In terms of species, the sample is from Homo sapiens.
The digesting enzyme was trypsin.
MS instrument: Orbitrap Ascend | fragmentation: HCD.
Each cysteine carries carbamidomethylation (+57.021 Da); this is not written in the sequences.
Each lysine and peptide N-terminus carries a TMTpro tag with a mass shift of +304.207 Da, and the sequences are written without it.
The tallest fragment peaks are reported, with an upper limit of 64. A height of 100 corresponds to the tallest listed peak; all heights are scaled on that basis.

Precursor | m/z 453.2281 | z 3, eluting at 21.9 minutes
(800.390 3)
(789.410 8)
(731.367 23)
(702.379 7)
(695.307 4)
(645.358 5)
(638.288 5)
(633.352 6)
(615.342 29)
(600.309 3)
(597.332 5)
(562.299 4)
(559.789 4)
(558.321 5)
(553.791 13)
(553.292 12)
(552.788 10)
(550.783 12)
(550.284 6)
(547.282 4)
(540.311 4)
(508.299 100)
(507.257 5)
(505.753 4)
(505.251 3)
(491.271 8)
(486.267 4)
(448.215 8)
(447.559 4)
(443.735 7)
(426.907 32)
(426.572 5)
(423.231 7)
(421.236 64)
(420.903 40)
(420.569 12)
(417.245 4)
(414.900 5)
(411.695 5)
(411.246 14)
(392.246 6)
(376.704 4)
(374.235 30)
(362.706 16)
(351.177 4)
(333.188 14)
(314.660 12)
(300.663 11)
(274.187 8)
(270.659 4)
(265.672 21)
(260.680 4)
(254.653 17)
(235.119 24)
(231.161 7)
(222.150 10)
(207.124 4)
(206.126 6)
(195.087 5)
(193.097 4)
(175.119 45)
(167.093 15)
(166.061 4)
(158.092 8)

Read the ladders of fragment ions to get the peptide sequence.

Precursor (3+) at m/z 453.2281: neutral mass 1356.662 Da.

The y series goes from the C-terminus, and its starting value is water plus a proton (19.018):
y1 175.119: +156.101 = R
y2 274.187: +99.068 = V
y3 411.246: +137.059 = H
y4 508.299: +97.053 = P
y5 645.358: +137.059 = H
y6 702.379: +57.021 = G
y7 789.410: +87.031 = S
Gap from the last y ion to MH+: 568.26 = residues not identified by this step

These singly charged ions give only part of the sequence: <gap 568.26>SGHPHVR.

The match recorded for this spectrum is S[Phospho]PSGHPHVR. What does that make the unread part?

The gap of 568.26 is [TMTpro]-S[Phospho]P, calculated 568.258.
Whole peptide: calculated 1356.662 Da, measured 1356.662.

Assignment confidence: almost certain
Peaks accounted for:
* 508.299 = y4
* 175.119 = y1
* 615.342 = b4-H3PO4
* 254.653 = y4^2
* 411.246 = y3
* 420.569 = precursor-H3PO4^3
* 491.271 = y4-NH3
* 274.187 = y2
* 789.410 = y7
* 158.092 = y1-NH3
* 443.735 = y8^2
* 702.379 = y6
* 206.126 = y3^2
* 558.321 = b3-H3PO4
* 638.288 = b3-H2O
* 645.358 = y5
* 376.704 = b5-H3PO4^2
* 695.307 = b4-H2O